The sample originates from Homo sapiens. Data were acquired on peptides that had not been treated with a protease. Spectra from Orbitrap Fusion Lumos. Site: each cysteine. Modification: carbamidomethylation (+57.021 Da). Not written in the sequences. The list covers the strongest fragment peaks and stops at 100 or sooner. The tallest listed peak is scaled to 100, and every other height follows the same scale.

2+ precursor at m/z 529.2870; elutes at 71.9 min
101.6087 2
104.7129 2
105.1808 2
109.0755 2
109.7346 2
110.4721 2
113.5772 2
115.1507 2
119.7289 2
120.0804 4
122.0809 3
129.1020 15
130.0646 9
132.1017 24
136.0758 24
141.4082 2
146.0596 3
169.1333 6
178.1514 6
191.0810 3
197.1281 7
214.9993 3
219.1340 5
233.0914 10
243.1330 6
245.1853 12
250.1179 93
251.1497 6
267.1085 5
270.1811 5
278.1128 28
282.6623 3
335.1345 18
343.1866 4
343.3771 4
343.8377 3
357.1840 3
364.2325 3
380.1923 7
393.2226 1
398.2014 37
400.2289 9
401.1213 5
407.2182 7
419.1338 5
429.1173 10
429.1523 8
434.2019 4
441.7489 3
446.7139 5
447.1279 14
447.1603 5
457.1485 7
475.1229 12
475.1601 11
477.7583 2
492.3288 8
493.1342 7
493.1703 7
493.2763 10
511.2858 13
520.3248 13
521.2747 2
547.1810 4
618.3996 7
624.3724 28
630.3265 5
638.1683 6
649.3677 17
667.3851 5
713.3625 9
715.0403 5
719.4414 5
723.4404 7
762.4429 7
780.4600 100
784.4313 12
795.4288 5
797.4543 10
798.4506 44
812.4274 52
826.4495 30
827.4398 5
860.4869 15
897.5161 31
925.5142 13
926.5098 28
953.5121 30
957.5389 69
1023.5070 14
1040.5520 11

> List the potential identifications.
#1 NYGVLLHEL (0.99)

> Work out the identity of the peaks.
780.4600 (y7) | 250.1179 (a2) | 398.2014 (y3) | 624.3724 (y5) | 278.1128 (b2) | 136.0758 (immonium Y) | 132.1017 (y1) | 335.1345 (b3) | 925.5142 (y8-H2O) | 511.2858 (y4) | 493.2763 (y4-H2O) | 762.4429 (y7-H2O) | 723.4404 (y6) | 380.1923 (y3-H2O) | 243.1330 (y2-H2O) | 270.1811 (GVL internal) | 434.2019 (b4) | 364.2325 (LLH internal)

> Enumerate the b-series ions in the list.
b2, b3 and b4.